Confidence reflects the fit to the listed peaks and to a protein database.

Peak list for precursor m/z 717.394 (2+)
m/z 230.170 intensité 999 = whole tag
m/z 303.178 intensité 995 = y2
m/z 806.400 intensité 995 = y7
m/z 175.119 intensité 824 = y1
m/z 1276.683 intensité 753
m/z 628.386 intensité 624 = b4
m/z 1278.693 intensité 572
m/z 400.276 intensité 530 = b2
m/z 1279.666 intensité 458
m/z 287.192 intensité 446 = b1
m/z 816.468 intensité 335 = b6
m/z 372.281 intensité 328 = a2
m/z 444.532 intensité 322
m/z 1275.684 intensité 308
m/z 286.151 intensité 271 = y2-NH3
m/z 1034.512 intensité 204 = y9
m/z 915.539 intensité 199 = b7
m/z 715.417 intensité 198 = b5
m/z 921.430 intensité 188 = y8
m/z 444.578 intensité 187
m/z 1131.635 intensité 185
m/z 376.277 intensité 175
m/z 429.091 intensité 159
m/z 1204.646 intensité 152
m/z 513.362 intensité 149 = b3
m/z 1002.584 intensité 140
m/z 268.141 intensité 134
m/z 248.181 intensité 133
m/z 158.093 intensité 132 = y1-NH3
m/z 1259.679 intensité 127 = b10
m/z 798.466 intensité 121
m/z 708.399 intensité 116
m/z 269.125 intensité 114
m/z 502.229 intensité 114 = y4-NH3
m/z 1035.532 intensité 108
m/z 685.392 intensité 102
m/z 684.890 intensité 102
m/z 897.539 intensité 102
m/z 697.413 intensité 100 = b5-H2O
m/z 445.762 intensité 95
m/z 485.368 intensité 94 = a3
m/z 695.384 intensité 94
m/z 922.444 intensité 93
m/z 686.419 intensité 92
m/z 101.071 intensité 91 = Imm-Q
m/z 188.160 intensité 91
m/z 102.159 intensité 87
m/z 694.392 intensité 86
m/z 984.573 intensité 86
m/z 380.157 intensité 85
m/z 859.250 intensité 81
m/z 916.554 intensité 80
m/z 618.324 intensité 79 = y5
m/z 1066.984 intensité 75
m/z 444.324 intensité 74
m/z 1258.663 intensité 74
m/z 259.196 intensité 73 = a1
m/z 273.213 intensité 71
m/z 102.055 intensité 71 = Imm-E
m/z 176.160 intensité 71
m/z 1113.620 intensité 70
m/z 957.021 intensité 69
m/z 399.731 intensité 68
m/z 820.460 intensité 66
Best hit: [TMT6plex]-GIIDSTVSEQR [very strong, 99%]
Elemental formula: C57[13C]4H105N16[15N]O22
Backbone bonds with an ion: 9 of 10
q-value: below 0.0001
Protein: Plasma membrane calcium-transporting ATPase 1 (Atp2b1, P11505)
Residues: 779-789

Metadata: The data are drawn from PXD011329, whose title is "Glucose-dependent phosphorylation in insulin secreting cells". The sample comes from Rattus norvegicus. Enzyme: trypsin. The spectra were recorded on LTQ Orbitrap Elite.